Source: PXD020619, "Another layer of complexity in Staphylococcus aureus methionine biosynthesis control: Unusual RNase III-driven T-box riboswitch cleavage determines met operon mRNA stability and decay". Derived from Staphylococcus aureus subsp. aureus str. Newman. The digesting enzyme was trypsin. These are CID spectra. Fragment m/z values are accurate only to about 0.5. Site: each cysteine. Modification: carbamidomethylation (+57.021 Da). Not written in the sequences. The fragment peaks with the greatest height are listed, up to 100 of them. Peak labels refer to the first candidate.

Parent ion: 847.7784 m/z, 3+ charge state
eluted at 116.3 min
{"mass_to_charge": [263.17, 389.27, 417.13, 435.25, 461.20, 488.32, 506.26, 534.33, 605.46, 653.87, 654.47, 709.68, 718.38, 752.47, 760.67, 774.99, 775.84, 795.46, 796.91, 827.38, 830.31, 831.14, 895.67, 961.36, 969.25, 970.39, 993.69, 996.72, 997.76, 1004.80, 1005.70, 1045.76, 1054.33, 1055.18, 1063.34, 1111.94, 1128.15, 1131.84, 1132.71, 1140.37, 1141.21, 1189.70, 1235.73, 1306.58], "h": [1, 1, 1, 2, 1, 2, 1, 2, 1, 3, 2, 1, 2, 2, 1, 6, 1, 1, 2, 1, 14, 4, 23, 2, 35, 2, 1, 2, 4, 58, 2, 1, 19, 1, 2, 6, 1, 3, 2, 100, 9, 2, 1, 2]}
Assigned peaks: [(653.87, "y11^2"), (718.38, "y12^2"), (774.99, "y13^2"), (830.31, "y14-H2O^2"), (895.67, "y15^2"), (969.25, "y16^2"), (1004.80, "y17^2"), (1054.33, "y18^2"), (1111.94, "y19^2"), (1140.37, "y20^2"), (1189.70, "y21^2")]
Candidate sequences: {"YVGDVAFLQIEPVEGELNYNK[Label:13C(6)15N(2)]K[Label:13C(6)15N(2)]": "high"}
Mods: a heavy SILAC label on K21 and a heavy SILAC label on K22 | Formula: C104[13C]12H177N23[15N]4O36 | Precursor mass error: +0.0 ppm | Intensity explained: 81% | Bonds covered: 10 of 21 | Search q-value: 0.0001 | Protein match: Uncharacterized protein (NWMN_1635, A0A0H3KDC8)